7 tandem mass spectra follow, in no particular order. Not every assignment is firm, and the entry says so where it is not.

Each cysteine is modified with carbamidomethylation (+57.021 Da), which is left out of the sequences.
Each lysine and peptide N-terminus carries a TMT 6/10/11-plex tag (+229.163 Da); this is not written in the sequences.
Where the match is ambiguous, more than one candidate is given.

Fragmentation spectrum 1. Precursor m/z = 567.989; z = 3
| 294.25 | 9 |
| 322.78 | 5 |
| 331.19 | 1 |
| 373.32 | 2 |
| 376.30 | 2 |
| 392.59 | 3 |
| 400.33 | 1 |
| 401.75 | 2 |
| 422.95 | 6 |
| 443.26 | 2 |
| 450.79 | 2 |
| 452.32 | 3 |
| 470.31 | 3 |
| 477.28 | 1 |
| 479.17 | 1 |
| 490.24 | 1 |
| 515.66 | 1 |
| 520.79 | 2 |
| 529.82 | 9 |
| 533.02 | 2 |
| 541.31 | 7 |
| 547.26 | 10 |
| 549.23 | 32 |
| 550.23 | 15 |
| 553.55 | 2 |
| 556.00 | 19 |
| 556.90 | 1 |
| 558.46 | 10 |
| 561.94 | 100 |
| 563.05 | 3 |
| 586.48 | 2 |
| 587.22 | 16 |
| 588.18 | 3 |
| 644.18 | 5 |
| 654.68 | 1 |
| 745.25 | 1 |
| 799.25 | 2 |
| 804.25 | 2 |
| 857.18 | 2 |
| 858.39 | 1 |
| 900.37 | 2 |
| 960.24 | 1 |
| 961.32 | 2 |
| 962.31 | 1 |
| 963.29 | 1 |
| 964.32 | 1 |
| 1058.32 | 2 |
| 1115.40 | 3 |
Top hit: VGNEVATGTGPNK 99%
Modifications: only the fixed ones
Bonds covered: 6 of 12
Measured neutral mass: 1700.945 Da
Order not shown by the fragments: V1-A6, P11-N12
Peak labels:
| 294.25 | 9 | [y3++]
| 322.78 | 5 | [y4++]
| 331.19 | 1 | [?]
| 373.32 | 2 | [y5++]
| 376.30 | 2 | [y1+]
| 392.59 | 3 | [y6-H2O++]
| 400.33 | 1 | [?]
| 401.75 | 2 | [y6++]
| 422.95 | 6 | [?]
| 443.26 | 2 | [y7-H2O++]
| 450.79 | 2 | [b7++]
| 452.32 | 3 | [y7++]
| 470.31 | 3 | [b8-H2O++]
| 477.28 | 1 | [?]
| 479.17 | 1 | [?]
| 490.24 | 1 | [?]
| 515.66 | 1 | [?]
| 520.79 | 2 | [?]
| 529.82 | 9 | [b9++]
| 533.02 | 2 | [?]
| 541.31 | 7 | [?]
| 547.26 | 10 | [?]
| 549.23 | 32 | [b10-H2O++]
| 550.23 | 15 | [?]
| 553.55 | 2 | [?]
| 556.00 | 19 | [?]
| 556.90 | 1 | [?]
| 558.46 | 10 | [b10++]
| 561.94 | 100 | [precursor-H2O+++]
| 563.05 | 3 | [?]
| 586.48 | 2 | [?]
| 587.22 | 16 | [y3+]
| 588.18 | 3 | [y3+ isotope]
| 644.18 | 5 | [y4+]
| 654.68 | 1 | [?]
| 745.25 | 1 | [?]
| 799.25 | 2 | [b6+]
| 804.25 | 2 | [?]
| 857.18 | 2 | [?]
| 858.39 | 1 | [?]
| 900.37 | 2 | [b7+]
| 960.24 | 1 | [?]
| 961.32 | 2 | [?]
| 962.31 | 1 | [?]
| 963.29 | 1 | [?]
| 964.32 | 1 | [?]
| 1058.32 | 2 | [?]
| 1115.40 | 3 | [b10+]

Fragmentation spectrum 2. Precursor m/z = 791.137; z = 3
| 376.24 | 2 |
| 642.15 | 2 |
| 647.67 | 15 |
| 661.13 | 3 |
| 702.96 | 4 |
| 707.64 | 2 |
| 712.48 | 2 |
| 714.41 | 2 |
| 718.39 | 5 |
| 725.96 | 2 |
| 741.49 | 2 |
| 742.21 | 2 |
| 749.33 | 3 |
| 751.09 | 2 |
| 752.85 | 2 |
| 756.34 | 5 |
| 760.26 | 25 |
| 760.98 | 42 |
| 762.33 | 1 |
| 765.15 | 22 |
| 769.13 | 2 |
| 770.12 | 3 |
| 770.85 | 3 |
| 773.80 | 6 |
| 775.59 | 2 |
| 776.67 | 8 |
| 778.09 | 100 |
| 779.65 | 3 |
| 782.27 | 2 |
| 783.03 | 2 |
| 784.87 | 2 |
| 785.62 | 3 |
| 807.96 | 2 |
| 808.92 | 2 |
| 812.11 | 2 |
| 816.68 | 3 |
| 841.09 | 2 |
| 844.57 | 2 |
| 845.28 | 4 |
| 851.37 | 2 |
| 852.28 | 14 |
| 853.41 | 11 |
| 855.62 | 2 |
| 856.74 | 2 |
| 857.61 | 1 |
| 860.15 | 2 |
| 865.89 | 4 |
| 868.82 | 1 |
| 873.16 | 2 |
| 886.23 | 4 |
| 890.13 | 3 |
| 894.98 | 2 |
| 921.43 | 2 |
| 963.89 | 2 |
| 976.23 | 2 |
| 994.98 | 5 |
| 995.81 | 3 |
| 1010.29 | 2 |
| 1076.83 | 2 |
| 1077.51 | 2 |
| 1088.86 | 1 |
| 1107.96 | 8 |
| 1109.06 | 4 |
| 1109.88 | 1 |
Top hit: GTSSTILSAKDPLPVIASR 90%
Modifications: only the fixed ones
Bonds covered: 4 of 18
Measured neutral mass: 2370.389 Da
Order not shown by the fragments: G1-I6, L7-K10, L13-R19
Peak labels:
| 376.24 | 2 | [?]
| 642.15 | 2 | [?]
| 647.67 | 15 | [?]
| 661.13 | 3 | [?]
| 702.96 | 4 | [b10++]
| 707.64 | 2 | [?]
| 712.48 | 2 | [?]
| 714.41 | 2 | [?]
| 718.39 | 5 | [?]
| 725.96 | 2 | [?]
| 741.49 | 2 | [?]
| 742.21 | 2 | [?]
| 749.33 | 3 | [?]
| 751.09 | 2 | [?]
| 752.85 | 2 | [?]
| 756.34 | 5 | [?]
| 760.26 | 25 | [b11++]
| 760.98 | 42 | [?]
| 762.33 | 1 | [?]
| 765.15 | 22 | [?]
| 769.13 | 2 | [?]
| 770.12 | 3 | [?]
| 770.85 | 3 | [?]
| 773.80 | 6 | [?]
| 775.59 | 2 | [?]
| 776.67 | 8 | [b6+]
| 778.09 | 100 | [?]
| 779.65 | 3 | [?]
| 782.27 | 2 | [?]
| 783.03 | 2 | [?]
| 784.87 | 2 | [?]
| 785.62 | 3 | [?]
| 807.96 | 2 | [?]
| 808.92 | 2 | [b12++]
| 812.11 | 2 | [?]
| 816.68 | 3 | [?]
| 841.09 | 2 | [?]
| 844.57 | 2 | [?]
| 845.28 | 4 | [?]
| 851.37 | 2 | [?]
| 852.28 | 14 | [y8+]
| 853.41 | 11 | [?]
| 855.62 | 2 | [?]
| 856.74 | 2 | [?]
| 857.61 | 1 | [?]
| 860.15 | 2 | [?]
| 865.89 | 4 | [?]
| 868.82 | 1 | [?]
| 873.16 | 2 | [?]
| 886.23 | 4 | [?]
| 890.13 | 3 | [?]
| 894.98 | 2 | [?]
| 921.43 | 2 | [?]
| 963.89 | 2 | [?]
| 976.23 | 2 | [?]
| 994.98 | 5 | [?]
| 995.81 | 3 | [?]
| 1010.29 | 2 | [?]
| 1076.83 | 2 | [?]
| 1077.51 | 2 | [?]
| 1088.86 | 1 | [?]
| 1107.96 | 8 | [?]
| 1109.06 | 4 | [?]
| 1109.88 | 1 | [?]

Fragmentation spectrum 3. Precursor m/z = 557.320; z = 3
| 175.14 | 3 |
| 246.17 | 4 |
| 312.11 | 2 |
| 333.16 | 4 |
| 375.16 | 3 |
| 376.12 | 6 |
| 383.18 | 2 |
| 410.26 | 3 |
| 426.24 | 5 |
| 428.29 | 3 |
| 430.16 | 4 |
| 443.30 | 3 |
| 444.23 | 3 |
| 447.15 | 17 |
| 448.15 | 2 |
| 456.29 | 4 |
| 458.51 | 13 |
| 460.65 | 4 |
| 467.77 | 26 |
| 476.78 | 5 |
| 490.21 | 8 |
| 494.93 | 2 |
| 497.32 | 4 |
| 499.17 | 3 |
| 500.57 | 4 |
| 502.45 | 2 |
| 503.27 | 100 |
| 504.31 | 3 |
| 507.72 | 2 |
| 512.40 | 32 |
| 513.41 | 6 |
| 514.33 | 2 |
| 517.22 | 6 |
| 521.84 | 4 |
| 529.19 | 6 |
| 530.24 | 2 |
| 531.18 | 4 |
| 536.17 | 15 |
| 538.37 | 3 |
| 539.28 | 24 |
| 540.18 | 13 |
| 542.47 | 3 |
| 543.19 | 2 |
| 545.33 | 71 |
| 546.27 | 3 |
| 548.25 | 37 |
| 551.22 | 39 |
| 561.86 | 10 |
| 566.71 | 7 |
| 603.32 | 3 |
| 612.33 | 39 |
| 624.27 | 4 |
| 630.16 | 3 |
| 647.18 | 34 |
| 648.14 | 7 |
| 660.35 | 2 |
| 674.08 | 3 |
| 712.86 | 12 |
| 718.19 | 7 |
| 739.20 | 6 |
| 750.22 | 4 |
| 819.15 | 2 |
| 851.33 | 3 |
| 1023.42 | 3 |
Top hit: FIFLTTAVTNSAR 99%
Modifications: only the fixed ones
Bonds covered: 11 of 12
Measured neutral mass: 1668.938 Da
Order not shown by the fragments: F1-I2
Peak labels:
| 175.14 | 3 | [y1+]
| 246.17 | 4 | [y2+]
| 312.11 | 2 | [?]
| 333.16 | 4 | [y3+]
| 375.16 | 3 | [?]
| 376.12 | 6 | [?]
| 383.18 | 2 | [?]
| 410.26 | 3 | [y8++]
| 426.24 | 5 | [?]
| 428.29 | 3 | [?]
| 430.16 | 4 | [?]
| 443.30 | 3 | [?]
| 444.23 | 3 | [?]
| 447.15 | 17 | [y4+]
| 448.15 | 2 | [y4+ isotope]
| 456.29 | 4 | [?]
| 458.51 | 13 | [?]
| 460.65 | 4 | [y9++]
| 467.77 | 26 | [b6-H2O++]
| 476.78 | 5 | [?]
| 490.21 | 8 | [b2+]
| 494.93 | 2 | [?]
| 497.32 | 4 | [?]
| 499.17 | 3 | [?]
| 500.57 | 4 | [?]
| 502.45 | 2 | [?]
| 503.27 | 100 | [b7-H2O++]
| 504.31 | 3 | [?]
| 507.72 | 2 | [?]
| 512.40 | 32 | [b7++]
| 513.41 | 6 | [?]
| 514.33 | 2 | [?]
| 517.22 | 6 | [y10++]
| 521.84 | 4 | [?]
| 529.19 | 6 | [?]
| 530.24 | 2 | [?]
| 531.18 | 4 | [y5-NH3+]
| 536.17 | 15 | [?]
| 538.37 | 3 | [?]
| 539.28 | 24 | [?]
| 540.18 | 13 | [?]
| 542.47 | 3 | [?]
| 543.19 | 2 | [?]
| 545.33 | 71 | [?]
| 546.27 | 3 | [?]
| 548.25 | 37 | [y5+]
| 551.22 | 39 | [precursor-H2O+++]
| 561.86 | 10 | [b8++]
| 566.71 | 7 | [?]
| 603.32 | 3 | [?]
| 612.33 | 39 | [b9++]
| 624.27 | 4 | [?]
| 630.16 | 3 | [?]
| 647.18 | 34 | [y6+ or y12++]
| 648.14 | 7 | [?]
| 660.35 | 2 | [?]
| 674.08 | 3 | [?]
| 712.86 | 12 | [b11++]
| 718.19 | 7 | [y7+]
| 739.20 | 6 | [?]
| 750.22 | 4 | [?]
| 819.15 | 2 | [?]
| 851.33 | 3 | [b5+]
| 1023.42 | 3 | [b7+]

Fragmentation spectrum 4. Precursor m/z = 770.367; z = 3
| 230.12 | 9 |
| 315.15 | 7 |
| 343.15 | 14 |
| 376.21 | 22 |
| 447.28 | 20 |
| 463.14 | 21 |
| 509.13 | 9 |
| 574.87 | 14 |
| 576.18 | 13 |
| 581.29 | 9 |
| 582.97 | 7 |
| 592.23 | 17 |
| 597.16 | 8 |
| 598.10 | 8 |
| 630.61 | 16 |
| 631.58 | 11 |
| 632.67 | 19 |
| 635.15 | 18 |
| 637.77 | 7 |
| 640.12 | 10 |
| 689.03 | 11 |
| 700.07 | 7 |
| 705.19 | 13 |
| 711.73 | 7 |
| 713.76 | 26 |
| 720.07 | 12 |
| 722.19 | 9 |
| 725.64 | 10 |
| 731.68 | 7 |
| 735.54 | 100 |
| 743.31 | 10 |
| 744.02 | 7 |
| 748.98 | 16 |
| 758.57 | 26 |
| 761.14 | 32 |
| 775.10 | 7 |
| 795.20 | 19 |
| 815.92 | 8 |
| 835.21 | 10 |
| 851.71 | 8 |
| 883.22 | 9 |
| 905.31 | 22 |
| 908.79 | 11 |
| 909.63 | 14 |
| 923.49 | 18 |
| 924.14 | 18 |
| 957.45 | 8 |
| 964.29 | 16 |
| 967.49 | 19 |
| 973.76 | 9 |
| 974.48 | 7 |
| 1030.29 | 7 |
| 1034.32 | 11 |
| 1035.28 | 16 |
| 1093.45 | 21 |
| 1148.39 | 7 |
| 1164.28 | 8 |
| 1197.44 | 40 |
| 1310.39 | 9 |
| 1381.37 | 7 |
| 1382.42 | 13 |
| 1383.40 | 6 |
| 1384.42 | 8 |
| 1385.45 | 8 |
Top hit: ADGESCSVLMM[+15.9949]YQESK 80%; ADGESCSVLM[+15.9949]MYQESK 5%
The fragments leave the site open.
Measured neutral mass: 2308.079 Da
Peak labels (top candidate):
| 230.12 | 9 | [?]
| 315.15 | 7 | [?]
| 343.15 | 14 | [?]
| 376.21 | 22 | [y1+]
| 447.28 | 20 | [?]
| 463.14 | 21 | [y2+]
| 509.13 | 9 | [b8-H2O++]
| 574.87 | 14 | [b9++]
| 576.18 | 13 | [?]
| 581.29 | 9 | [y7++]
| 582.97 | 7 | [?]
| 592.23 | 17 | [y3+]
| 597.16 | 8 | [?]
| 598.10 | 8 | [?]
| 630.61 | 16 | [?]
| 631.58 | 11 | [?]
| 632.67 | 19 | [?]
| 635.15 | 18 | [?]
| 637.77 | 7 | [y8++]
| 640.12 | 10 | [b10++]
| 689.03 | 11 | [b5+]
| 700.07 | 7 | [?]
| 705.19 | 13 | [?]
| 711.73 | 7 | [?]
| 713.76 | 26 | [b11++]
| 720.07 | 12 | [y4+]
| 722.19 | 9 | [?]
| 725.64 | 10 | [?]
| 731.68 | 7 | [?]
| 735.54 | 100 | [?]
| 743.31 | 10 | [?]
| 744.02 | 7 | [?]
| 748.98 | 16 | [?]
| 758.57 | 26 | [?]
| 761.14 | 32 | [?]
| 775.10 | 7 | [?]
| 795.20 | 19 | [b12++]
| 815.92 | 8 | [?]
| 835.21 | 10 | [?]
| 851.71 | 8 | [?]
| 883.22 | 9 | [y5+]
| 905.31 | 22 | [?]
| 908.79 | 11 | [?]
| 909.63 | 14 | [?]
| 923.49 | 18 | [?]
| 924.14 | 18 | [b14++]
| 957.45 | 8 | [?]
| 964.29 | 16 | [?]
| 967.49 | 19 | [b15++]
| 973.76 | 9 | [?]
| 974.48 | 7 | [?]
| 1030.29 | 7 | [y6+]
| 1034.32 | 11 | [?]
| 1035.28 | 16 | [b8+]
| 1093.45 | 21 | [?]
| 1148.39 | 7 | [b9+]
| 1164.28 | 8 | [?]
| 1197.44 | 40 | [?]
| 1310.39 | 9 | [?]
| 1381.37 | 7 | [?]
| 1382.42 | 13 | [?]
| 1383.40 | 6 | [?]
| 1384.42 | 8 | [?]
| 1385.45 | 8 | [?]

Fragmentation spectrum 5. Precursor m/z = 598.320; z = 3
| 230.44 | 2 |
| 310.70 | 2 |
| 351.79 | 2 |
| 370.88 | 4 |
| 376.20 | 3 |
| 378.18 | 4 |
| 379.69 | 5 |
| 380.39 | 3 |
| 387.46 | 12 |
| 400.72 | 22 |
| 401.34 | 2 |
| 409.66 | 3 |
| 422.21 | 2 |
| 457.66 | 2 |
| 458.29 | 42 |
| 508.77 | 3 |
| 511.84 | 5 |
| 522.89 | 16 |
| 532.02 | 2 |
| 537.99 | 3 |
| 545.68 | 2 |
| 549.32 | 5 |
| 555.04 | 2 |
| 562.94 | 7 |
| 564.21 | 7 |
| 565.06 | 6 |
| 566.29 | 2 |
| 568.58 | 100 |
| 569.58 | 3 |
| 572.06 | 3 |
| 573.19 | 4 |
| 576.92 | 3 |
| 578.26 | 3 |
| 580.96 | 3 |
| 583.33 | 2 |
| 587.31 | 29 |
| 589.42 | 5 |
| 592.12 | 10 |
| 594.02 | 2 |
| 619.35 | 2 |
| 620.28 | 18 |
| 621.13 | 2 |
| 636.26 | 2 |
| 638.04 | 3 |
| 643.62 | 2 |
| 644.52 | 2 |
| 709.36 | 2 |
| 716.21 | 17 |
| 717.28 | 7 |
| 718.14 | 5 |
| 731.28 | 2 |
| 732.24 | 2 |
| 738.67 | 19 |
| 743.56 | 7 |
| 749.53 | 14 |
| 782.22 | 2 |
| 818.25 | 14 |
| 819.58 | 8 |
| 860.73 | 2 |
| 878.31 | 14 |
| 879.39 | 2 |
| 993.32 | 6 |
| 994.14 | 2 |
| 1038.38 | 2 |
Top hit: EGRIDDEEPFK 99%
Modifications: only the fixed ones
Bonds covered: 5 of 10
Measured neutral mass: 1791.938 Da
Order not shown by the fragments: E1-D5, P9-F10
Peak labels:
| 230.44 | 2 | [?]
| 310.70 | 2 | [y3++]
| 351.79 | 2 | [?]
| 370.88 | 4 | [?]
| 376.20 | 3 | [y1+]
| 378.18 | 4 | [?]
| 379.69 | 5 | [?]
| 380.39 | 3 | [?]
| 387.46 | 12 | [?]
| 400.72 | 22 | [b5++]
| 401.34 | 2 | [?]
| 409.66 | 3 | [?]
| 422.21 | 2 | [?]
| 457.66 | 2 | [?]
| 458.29 | 42 | [b6++]
| 508.77 | 3 | [?]
| 511.84 | 5 | [?]
| 522.89 | 16 | [b7++]
| 532.02 | 2 | [?]
| 537.99 | 3 | [?]
| 545.68 | 2 | [?]
| 549.32 | 5 | [?]
| 555.04 | 2 | [?]
| 562.94 | 7 | [?]
| 564.21 | 7 | [?]
| 565.06 | 6 | [?]
| 566.29 | 2 | [?]
| 568.58 | 100 | [?]
| 569.58 | 3 | [?]
| 572.06 | 3 | [?]
| 573.19 | 4 | [?]
| 576.92 | 3 | [?]
| 578.26 | 3 | [?]
| 580.96 | 3 | [?]
| 583.33 | 2 | [?]
| 587.31 | 29 | [b8++]
| 589.42 | 5 | [?]
| 592.12 | 10 | [precursor-H2O+++]
| 594.02 | 2 | [?]
| 619.35 | 2 | [?]
| 620.28 | 18 | [y3+]
| 621.13 | 2 | [y3+ isotope]
| 636.26 | 2 | [?]
| 638.04 | 3 | [?]
| 643.62 | 2 | [?]
| 644.52 | 2 | [?]
| 709.36 | 2 | [?]
| 716.21 | 17 | [?]
| 717.28 | 7 | [?]
| 718.14 | 5 | [?]
| 731.28 | 2 | [?]
| 732.24 | 2 | [?]
| 738.67 | 19 | [?]
| 743.56 | 7 | [?]
| 749.53 | 14 | [?]
| 782.22 | 2 | [?]
| 818.25 | 14 | [?]
| 819.58 | 8 | [?]
| 860.73 | 2 | [?]
| 878.31 | 14 | [y5+]
| 879.39 | 2 | [y5+ isotope]
| 993.32 | 6 | [y6+]
| 994.14 | 2 | [y6+ isotope]
| 1038.38 | 2 | [?]

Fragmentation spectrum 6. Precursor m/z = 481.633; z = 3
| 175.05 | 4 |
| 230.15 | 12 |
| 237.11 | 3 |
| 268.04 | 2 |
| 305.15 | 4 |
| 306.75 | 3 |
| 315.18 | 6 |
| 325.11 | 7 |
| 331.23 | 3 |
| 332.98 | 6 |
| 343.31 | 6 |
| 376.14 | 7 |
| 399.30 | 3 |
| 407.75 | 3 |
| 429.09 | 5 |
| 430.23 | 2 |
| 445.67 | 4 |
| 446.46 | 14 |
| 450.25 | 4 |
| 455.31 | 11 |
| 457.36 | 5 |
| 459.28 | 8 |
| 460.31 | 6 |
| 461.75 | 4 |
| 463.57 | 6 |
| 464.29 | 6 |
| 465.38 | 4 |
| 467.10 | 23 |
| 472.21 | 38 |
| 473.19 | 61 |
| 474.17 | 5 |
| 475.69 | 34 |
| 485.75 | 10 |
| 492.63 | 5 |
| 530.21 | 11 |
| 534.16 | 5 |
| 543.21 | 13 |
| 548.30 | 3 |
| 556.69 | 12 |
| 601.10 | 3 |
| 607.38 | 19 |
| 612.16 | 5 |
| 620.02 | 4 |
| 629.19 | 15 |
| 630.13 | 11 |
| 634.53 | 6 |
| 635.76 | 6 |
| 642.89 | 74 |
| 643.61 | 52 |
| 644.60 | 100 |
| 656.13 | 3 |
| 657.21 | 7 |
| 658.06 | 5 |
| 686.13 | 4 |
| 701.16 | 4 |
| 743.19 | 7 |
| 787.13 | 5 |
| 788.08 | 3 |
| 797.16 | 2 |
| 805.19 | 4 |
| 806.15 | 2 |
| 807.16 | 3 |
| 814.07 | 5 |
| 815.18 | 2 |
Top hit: TQAVGGARPK 99%
Modifications: only the fixed ones
Bonds covered: 6 of 9
Measured neutral mass: 1441.877 Da
Order not shown by the fragments: V4-G6, A7-R8
Peak labels:
| 175.05 | 4 | [?]
| 230.15 | 12 | [b2++]
| 237.11 | 3 | [?]
| 268.04 | 2 | [?]
| 305.15 | 4 | [?]
| 306.75 | 3 | [?]
| 315.18 | 6 | [?]
| 325.11 | 7 | [?]
| 331.23 | 3 | [b1+]
| 332.98 | 6 | [?]
| 343.31 | 6 | [?]
| 376.14 | 7 | [y1+]
| 399.30 | 3 | [?]
| 407.75 | 3 | [?]
| 429.09 | 5 | [?]
| 430.23 | 2 | [?]
| 445.67 | 4 | [?]
| 446.46 | 14 | [?]
| 450.25 | 4 | [?]
| 455.31 | 11 | [y2-H2O+]
| 457.36 | 5 | [?]
| 459.28 | 8 | [b2+]
| 460.31 | 6 | [?]
| 461.75 | 4 | [?]
| 463.57 | 6 | [?]
| 464.29 | 6 | [?]
| 465.38 | 4 | [?]
| 467.10 | 23 | [?]
| 472.21 | 38 | [?]
| 473.19 | 61 | [y2+]
| 474.17 | 5 | [y2+ isotope]
| 475.69 | 34 | [precursor-H2O+++]
| 485.75 | 10 | [b8++]
| 492.63 | 5 | [?]
| 530.21 | 11 | [b3+]
| 534.16 | 5 | [?]
| 543.21 | 13 | [?]
| 548.30 | 3 | [?]
| 556.69 | 12 | [y9++]
| 601.10 | 3 | [?]
| 607.38 | 19 | [?]
| 612.16 | 5 | [?]
| 620.02 | 4 | [?]
| 629.19 | 15 | [b4+ or y3+]
| 630.13 | 11 | [?]
| 634.53 | 6 | [?]
| 635.76 | 6 | [?]
| 642.89 | 74 | [?]
| 643.61 | 52 | [?]
| 644.60 | 100 | [?]
| 656.13 | 3 | [?]
| 657.21 | 7 | [?]
| 658.06 | 5 | [?]
| 686.13 | 4 | [?]
| 701.16 | 4 | [?]
| 743.19 | 7 | [b6+]
| 787.13 | 5 | [?]
| 788.08 | 3 | [?]
| 797.16 | 2 | [?]
| 805.19 | 4 | [?]
| 806.15 | 2 | [?]
| 807.16 | 3 | [?]
| 814.07 | 5 | [?]
| 815.18 | 2 | [?]

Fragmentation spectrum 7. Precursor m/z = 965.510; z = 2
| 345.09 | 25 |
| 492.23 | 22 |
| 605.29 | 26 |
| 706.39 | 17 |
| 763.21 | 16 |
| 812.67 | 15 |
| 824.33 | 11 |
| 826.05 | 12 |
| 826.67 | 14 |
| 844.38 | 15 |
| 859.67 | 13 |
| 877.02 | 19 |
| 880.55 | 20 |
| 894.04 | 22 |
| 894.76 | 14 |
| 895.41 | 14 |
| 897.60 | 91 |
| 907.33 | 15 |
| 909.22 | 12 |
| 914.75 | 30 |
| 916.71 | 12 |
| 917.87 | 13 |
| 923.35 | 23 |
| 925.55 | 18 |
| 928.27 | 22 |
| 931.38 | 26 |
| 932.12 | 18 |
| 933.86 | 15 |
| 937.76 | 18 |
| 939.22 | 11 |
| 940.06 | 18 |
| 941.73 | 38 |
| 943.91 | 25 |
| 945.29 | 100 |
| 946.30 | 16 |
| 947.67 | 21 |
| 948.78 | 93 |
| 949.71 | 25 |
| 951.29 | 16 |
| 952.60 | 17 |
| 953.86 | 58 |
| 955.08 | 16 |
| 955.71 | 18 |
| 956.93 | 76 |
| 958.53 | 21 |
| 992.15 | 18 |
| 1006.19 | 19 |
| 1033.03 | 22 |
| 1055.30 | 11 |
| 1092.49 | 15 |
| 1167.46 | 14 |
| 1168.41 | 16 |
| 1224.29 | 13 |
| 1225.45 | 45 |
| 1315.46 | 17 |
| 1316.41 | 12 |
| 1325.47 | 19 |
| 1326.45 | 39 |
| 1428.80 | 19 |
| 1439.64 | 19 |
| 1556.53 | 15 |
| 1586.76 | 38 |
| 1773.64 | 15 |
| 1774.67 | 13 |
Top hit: DFLTGMCLFLQSLR 90%
Modifications: only the fixed ones
Bonds covered: 4 of 13
Measured neutral mass: 1929.005 Da
Order not shown by the fragments: G5-R14
Peak labels:
| 345.09 | 25 | [b1+]
| 492.23 | 22 | [b2+]
| 605.29 | 26 | [b3+]
| 706.39 | 17 | [b4+]
| 763.21 | 16 | [y6+ or b5+]
| 812.67 | 15 | [?]
| 824.33 | 11 | [?]
| 826.05 | 12 | [?]
| 826.67 | 14 | [?]
| 844.38 | 15 | [?]
| 859.67 | 13 | [?]
| 877.02 | 19 | [?]
| 880.55 | 20 | [?]
| 894.04 | 22 | [?]
| 894.76 | 14 | [?]
| 895.41 | 14 | [?]
| 897.60 | 91 | [?]
| 907.33 | 15 | [?]
| 909.22 | 12 | [?]
| 914.75 | 30 | [?]
| 916.71 | 12 | [?]
| 917.87 | 13 | [?]
| 923.35 | 23 | [?]
| 925.55 | 18 | [?]
| 928.27 | 22 | [?]
| 931.38 | 26 | [?]
| 932.12 | 18 | [?]
| 933.86 | 15 | [?]
| 937.76 | 18 | [?]
| 939.22 | 11 | [?]
| 940.06 | 18 | [?]
| 941.73 | 38 | [?]
| 943.91 | 25 | [?]
| 945.29 | 100 | [?]
| 946.30 | 16 | [?]
| 947.67 | 21 | [?]
| 948.78 | 93 | [?]
| 949.71 | 25 | [?]
| 951.29 | 16 | [?]
| 952.60 | 17 | [?]
| 953.86 | 58 | [?]
| 955.08 | 16 | [?]
| 955.71 | 18 | [?]
| 956.93 | 76 | [precursor-H2O++]
| 958.53 | 21 | [?]
| 992.15 | 18 | [?]
| 1006.19 | 19 | [?]
| 1033.03 | 22 | [?]
| 1055.30 | 11 | [?]
| 1092.49 | 15 | [?]
| 1167.46 | 14 | [y9+ or b8+]
| 1168.41 | 16 | [?]
| 1224.29 | 13 | [?]
| 1225.45 | 45 | [?]
| 1315.46 | 17 | [?]
| 1316.41 | 12 | [?]
| 1325.47 | 19 | [y11+]
| 1326.45 | 39 | [?]
| 1428.80 | 19 | [?]
| 1439.64 | 19 | [?]
| 1556.53 | 15 | [?]
| 1586.76 | 38 | [?]
| 1773.64 | 15 | [?]
| 1774.67 | 13 | [?]

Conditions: Taxonomy: Mus musculus. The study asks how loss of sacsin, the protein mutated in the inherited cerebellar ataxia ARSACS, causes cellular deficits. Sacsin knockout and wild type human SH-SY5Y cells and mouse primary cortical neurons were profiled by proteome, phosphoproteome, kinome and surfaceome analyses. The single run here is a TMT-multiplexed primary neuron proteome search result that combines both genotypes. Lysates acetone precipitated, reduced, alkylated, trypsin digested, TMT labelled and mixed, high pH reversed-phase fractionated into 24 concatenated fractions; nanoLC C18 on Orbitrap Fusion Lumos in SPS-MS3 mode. Digestion of the proteins employed trypsin. Precursors were fragmented using CID. Fragment m/z values are accurate only to about 0.5.